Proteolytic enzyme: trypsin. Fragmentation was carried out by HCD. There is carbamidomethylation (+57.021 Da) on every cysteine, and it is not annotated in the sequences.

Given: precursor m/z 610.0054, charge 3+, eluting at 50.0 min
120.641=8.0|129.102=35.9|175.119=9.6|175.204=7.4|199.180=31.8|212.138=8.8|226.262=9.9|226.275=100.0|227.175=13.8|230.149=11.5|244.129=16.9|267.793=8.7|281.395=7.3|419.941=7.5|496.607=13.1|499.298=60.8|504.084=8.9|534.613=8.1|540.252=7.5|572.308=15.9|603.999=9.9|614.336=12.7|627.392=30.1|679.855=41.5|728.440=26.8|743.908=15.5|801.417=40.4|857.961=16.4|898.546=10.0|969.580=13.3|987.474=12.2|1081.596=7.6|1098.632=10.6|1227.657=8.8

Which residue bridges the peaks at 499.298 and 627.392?
A residue mass of 128.095, that of lysine (K), matches the observed gap of 128.094.

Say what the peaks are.
175.119  y1
199.180  a2
212.138  internal TK-H2O
227.175  b2
230.149  internal TK
244.129  internal DK
499.298  y4
534.613  y14^3+
572.308  y15^3+
603.999  p-H2O^3+
614.336  y11^2+
627.392  y5
679.855  y12^2+
728.440  y6
743.908  y13^2+
801.417  y14^2+
857.961  y15^2+
898.546  y8
969.580  y9
987.474  b9
1081.596  y10-NH3
1098.632  y10
1227.657  y11

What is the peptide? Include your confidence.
{"ILDKMEEAGLTKPVQR": "firm, 99%"}